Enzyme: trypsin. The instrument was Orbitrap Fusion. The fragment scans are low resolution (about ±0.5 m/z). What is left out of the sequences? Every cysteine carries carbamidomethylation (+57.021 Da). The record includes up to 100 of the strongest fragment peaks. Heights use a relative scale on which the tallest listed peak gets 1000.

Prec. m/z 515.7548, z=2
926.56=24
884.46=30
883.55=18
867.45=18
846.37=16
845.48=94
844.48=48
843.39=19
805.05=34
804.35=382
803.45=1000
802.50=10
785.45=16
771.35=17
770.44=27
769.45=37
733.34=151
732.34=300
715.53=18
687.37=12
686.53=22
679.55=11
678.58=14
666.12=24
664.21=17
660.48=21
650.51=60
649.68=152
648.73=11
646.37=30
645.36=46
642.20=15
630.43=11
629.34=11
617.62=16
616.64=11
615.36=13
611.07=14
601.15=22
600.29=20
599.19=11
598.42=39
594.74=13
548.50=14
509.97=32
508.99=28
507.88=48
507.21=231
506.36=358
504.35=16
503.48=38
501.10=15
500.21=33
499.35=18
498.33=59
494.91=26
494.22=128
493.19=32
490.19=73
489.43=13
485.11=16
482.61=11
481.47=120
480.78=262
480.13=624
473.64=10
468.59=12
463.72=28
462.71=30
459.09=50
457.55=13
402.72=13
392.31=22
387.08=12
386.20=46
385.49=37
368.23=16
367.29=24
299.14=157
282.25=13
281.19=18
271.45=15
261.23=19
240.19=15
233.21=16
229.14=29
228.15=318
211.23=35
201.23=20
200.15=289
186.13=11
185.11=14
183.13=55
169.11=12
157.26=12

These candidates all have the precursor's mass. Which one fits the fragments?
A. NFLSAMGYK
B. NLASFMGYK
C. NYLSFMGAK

Final answer: B, NLASFMGYK.

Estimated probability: 0.99
Explained peaks: y3 367.29, y4 498.33, y5 645.36, y6 732.34, y7 803.45, b2 228.15, b3 299.14, b4 386.20, b8 884.46, b2-NH3 211.23, a2 200.15, prec-H2O(2+) 506.36, b4+i 387.08, y4+i 499.35, y6+i 733.34, y7+i 804.35